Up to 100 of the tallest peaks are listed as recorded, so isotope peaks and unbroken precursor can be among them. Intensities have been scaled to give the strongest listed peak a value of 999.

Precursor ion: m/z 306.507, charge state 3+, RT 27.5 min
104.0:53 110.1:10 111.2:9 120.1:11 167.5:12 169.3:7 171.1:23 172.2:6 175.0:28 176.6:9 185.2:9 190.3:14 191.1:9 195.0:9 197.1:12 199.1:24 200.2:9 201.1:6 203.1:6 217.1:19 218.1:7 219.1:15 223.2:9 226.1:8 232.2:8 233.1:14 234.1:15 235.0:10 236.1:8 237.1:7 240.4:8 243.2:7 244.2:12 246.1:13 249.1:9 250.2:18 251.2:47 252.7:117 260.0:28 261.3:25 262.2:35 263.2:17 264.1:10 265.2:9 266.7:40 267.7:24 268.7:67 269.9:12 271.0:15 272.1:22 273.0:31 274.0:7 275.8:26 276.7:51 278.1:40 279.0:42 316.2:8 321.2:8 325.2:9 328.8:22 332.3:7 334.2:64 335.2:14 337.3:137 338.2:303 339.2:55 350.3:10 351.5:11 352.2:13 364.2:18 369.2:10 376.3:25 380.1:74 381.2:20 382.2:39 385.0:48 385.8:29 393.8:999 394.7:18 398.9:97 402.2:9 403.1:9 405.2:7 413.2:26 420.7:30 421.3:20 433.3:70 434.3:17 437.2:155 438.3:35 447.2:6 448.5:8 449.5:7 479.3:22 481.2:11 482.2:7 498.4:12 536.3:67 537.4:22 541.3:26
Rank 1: MLHVVYR (confidence 99%)
Mods: none | Formula: C42H68N12O9S | Calculated mass: 916.4953 Da | Explained intensity: 48% | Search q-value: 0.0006 | Order taken from the database: none
Interpreted peaks:
y1: 175.0
y5^2: 337.3
y2: 338.2
b3: 382.2
y6^2: 393.8
y3: 437.2
y3 iso1: 438.3
y4: 536.3
y4 iso1: 537.4

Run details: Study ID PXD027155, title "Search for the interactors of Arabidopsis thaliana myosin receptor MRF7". The sample originates from Arabidopsis thaliana. Experimental condition: strain: Col-0; material: whole seedlings; genotype: overexpression of GFP-ΔMRF7 (lacking DUF593); treatment: GFP-Trap pull-down; time: 2 weeks; medium: half-strength MS agar; extract: GFP-Trap co-immunoprecipitate, in-gel trypsin digest. Cleavage enzyme: trypsin. Instrument: LTQ Orbitrap Velos, CID. Fragment tolerance: 0.5 m/z.